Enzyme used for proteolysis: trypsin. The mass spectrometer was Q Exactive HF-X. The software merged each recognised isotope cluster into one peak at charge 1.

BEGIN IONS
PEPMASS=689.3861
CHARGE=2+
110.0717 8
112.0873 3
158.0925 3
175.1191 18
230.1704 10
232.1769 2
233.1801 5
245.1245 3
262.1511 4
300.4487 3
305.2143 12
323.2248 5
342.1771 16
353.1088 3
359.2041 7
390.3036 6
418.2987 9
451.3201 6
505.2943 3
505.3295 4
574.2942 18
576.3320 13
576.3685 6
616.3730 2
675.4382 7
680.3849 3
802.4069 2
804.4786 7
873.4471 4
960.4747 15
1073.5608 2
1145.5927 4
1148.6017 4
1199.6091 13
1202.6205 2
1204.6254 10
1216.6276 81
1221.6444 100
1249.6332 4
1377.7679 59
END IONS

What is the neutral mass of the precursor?
1376.758 Da, obtained as 2 × (m/z − 1.00728).

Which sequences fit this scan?
[TMTpro]-ISAVESQPSR 99%

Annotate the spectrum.
| m/z | ion |
|---|---|
| 175.1191 | y1 |
| 262.1511 | y2 |
| 359.2041 | y3 |
| 574.2942 | y5 |
| 802.4069 | y7 |
| 873.4471 | y8 |
| 960.4747 | y9 |
| 418.2987 | b1 |
| 505.3295 | b2 |
| 576.3685 | b3 |
| 675.4382 | b4 |
| 804.4786 | b5 |
| 158.0925 | y1-NH3 |
| 245.1245 | y2-NH3 |
| 342.1771 | y3-NH3 |
| 390.3036 | a1 |
| 680.3849 | precursor-H2O++ |
| 1377.7679 | precursor |
| 112.0873 | imm. R-NH3 |
| 305.2143 | cleaved tag |

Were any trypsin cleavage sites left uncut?
No, none.